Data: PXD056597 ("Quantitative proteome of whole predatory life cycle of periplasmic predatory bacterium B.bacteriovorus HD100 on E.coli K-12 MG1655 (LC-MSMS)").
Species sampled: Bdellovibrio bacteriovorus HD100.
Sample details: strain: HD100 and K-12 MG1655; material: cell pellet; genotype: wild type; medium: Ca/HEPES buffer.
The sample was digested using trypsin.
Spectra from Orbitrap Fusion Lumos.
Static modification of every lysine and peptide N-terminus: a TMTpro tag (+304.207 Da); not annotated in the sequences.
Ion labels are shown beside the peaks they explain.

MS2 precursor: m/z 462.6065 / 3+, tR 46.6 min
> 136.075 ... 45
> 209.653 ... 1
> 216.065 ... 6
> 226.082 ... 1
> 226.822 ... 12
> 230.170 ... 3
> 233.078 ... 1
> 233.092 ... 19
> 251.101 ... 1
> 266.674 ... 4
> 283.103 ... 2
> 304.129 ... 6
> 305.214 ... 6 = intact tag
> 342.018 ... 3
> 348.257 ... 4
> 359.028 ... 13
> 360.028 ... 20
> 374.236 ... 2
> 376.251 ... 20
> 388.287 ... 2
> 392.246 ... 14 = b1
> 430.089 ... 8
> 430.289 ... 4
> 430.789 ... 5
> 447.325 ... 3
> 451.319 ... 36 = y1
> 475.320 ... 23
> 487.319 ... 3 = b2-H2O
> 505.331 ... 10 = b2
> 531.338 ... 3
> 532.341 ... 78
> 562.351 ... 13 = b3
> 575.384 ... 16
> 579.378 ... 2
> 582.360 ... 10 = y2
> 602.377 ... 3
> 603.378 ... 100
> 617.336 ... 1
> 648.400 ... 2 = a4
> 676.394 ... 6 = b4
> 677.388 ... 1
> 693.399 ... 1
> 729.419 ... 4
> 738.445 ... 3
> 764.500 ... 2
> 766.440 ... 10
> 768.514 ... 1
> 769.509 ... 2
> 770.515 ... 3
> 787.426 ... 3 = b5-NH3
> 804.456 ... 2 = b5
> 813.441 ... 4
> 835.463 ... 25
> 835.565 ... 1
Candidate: SIGNQMK (0.99)
Bond coverage: 6 of 6
Protein's organism: Bdellovibrio bacteriovorus
Neutral mass: 1384.798 Da
Order taken from the database: none